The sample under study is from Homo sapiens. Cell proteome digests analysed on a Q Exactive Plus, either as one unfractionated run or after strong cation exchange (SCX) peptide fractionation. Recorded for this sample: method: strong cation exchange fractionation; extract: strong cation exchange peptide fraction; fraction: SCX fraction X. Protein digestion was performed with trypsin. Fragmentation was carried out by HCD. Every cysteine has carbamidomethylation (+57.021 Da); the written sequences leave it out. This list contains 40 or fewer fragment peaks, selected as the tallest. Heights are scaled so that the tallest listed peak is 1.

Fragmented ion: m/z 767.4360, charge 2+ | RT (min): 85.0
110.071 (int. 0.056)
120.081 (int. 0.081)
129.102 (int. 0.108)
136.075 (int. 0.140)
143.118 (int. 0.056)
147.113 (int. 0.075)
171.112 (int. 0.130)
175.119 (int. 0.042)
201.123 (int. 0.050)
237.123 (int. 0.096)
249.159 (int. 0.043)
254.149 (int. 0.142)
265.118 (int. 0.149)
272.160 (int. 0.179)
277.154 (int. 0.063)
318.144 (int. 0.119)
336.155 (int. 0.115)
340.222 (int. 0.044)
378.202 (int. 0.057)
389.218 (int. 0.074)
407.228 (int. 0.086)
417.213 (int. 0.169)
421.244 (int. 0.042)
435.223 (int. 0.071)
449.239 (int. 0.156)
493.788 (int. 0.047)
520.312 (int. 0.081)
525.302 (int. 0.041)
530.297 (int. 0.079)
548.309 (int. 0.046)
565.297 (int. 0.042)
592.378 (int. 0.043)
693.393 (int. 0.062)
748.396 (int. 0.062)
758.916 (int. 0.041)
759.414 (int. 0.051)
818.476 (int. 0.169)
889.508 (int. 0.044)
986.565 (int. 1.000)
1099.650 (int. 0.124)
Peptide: VATYLPAPEGLKFK
Confidence: almost certain
Alternative assignments: none
PTMs: none; Calculated mass: 1532.8603 Da; Mass error: -1.8 ppm; Matched intensity: 89%; Bonds covered: 8 of 13; Observed mass: 1532.857 Da
Identified fragments:
* 147.11 = y(1)+
* 592.38 = y(5)+
* 818.48 = y(7)+
* 889.51 = y(8)+
* 986.57 = y(9)+
* 493.79 = y(9)++
* 1099.65 = y(10)+
* 171.11 = b(2)+
* 272.16 = b(3)+
* 435.22 = b(4)+
* 548.31 = b(5)+
* 129.10 = y(1)-H2O+
* 277.15 = y(2)-NH3+
* 254.15 = b(3)-H2O+
* 417.21 = b(4)-H2O+
* 530.30 = b(5)-H2O+
* 143.12 = a(2)+
* 407.23 = a(4)+
* 520.31 = a(5)+
* 758.92 = precursor-NH3++
* 237.12 = int TY-CO
* 265.12 = int TY
* 318.14 = int ATY-H2O
* 336.16 = int ATY
* 378.20 = int TYL
* 449.24 = int ATYL
* 525.30 = int PEGLK
* 565.30 = int PAPEGL
* 120.08 = imm(F)
* 136.08 = imm(Y)
* 759.41 = precursor-NH3++ iso1